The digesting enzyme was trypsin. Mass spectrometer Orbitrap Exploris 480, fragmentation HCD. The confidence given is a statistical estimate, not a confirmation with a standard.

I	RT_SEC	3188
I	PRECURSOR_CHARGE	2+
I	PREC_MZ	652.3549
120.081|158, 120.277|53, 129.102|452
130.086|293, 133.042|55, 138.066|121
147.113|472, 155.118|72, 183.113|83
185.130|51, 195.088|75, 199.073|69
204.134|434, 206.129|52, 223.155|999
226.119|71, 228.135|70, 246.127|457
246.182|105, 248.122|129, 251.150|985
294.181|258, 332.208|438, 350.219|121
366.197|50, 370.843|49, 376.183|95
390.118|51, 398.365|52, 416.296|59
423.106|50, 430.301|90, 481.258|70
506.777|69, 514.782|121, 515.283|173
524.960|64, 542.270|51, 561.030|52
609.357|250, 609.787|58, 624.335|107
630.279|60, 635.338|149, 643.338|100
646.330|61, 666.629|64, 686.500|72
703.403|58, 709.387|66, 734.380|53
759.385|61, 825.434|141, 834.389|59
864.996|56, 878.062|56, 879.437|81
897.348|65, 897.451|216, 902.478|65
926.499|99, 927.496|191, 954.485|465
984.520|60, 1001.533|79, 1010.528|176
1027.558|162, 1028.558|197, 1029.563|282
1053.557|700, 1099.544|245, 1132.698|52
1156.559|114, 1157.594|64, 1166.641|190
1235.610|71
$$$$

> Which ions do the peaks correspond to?
y1 147.113; y2 294.181; y6 709.387; y9 954.485; y10 1053.557; y11 1166.641; b2 251.150; b3 350.219; b9 897.451; b10 1010.528; b11 1157.594; y1-H2O 129.102; y1-NH3 130.086; b3-H2O 332.208; b9-H2O 879.437; a2 223.155; int. NI 228.135; imm(F) 120.081

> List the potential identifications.
HLVGSTSTNIFK, 0.99

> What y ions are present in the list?
y1, y2, y6, y9, y10 and y11.

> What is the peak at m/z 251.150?
The ion b2 gives the peak at m/z 251.150; it corresponds to the first 2 residues (HL), charge 1+.

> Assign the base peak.
Assignment for m/z 223.155: a2, i.e. the first 2 residues (HL), charge 1+, minus CO.

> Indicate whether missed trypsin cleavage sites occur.
Count: 0.